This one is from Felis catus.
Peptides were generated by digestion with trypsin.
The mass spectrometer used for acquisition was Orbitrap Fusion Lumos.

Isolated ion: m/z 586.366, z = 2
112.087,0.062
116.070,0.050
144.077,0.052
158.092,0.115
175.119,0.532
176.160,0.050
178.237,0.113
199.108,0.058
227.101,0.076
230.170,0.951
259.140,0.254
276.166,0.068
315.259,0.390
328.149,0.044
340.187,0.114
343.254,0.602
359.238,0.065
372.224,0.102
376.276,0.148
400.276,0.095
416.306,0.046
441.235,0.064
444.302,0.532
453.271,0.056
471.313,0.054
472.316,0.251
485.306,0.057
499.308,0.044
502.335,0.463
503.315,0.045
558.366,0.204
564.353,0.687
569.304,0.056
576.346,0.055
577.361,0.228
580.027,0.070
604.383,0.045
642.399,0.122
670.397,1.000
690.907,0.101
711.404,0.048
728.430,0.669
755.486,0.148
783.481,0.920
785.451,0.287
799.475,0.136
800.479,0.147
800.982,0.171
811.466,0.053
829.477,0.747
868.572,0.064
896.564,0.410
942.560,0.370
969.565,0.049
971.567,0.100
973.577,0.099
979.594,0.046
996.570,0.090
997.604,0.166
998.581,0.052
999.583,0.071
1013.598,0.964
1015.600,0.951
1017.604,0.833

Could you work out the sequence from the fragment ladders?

Given a precursor m/z of 586.366 and a charge of 2+, the neutral mass equals 1170.717 Da.

y ladder, read from the C-terminal end, beginning with water plus a proton (19.018):
y1 175.119: +156.101 = R
y2 276.166: +101.047 = T
y4 502.335: +226.169 = possibly L/I + L/I
y6 728.430: +226.095 = possibly E + P (order not shown)
y7 829.477: +101.047 = T
MH+ exceeds the last y ion by 342.25, corresponding to L/I with the terminal +229.16

b series, reading in from the N-terminus, initial value a proton (1.007):
b1 343.254: +342.247 = L/I with the terminal +229.16
b2 444.302: +101.048 = T
b4 670.397: +226.095 = possibly E + P (order not shown)
b5 783.481: +113.084 = L/I
b6 896.564: +113.083 = L/I
b7 997.604: +101.040 = T
Step from the final b ion to the whole peptide (MH+ - H2O): 156.11 = R

Putting the steps together: [TMT6plex]-LT[226.095 Da]LLTR. This is not a full sequence. Each L may be isoleucine.

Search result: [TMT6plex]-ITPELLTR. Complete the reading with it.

- PE: calculated 226.095, observed 226.095
Total: 1170.718 Da calculated, 1170.717 Da from the precursor.

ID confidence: firm
Fragment annotation: 175.119: y1, 276.166: y2, 502.335: y4, 728.430: y6, 829.477: y7, 343.254: b1, 444.302: b2, 670.397: b4, 783.481: b5, 896.564: b6, 997.604: b7, 158.092: y1-NH3, 259.140: y2-NH3, 372.224: y3-NH3, 485.306: y4-NH3, 711.404: y6-NH3, 811.466: y7-H2O, 979.594: b7-H2O, 315.259: a1, 416.306: a2, 642.399: a4, 755.486: a5, 868.572: a6, 577.361: precursor-H2O^2, 199.108: int TP, 227.101: int PE, 328.149: int TPE, 340.187: int PEL, 441.235: int TPEL, 453.271: int PELL, 112.087: imm R-NH3, 230.170: whole tag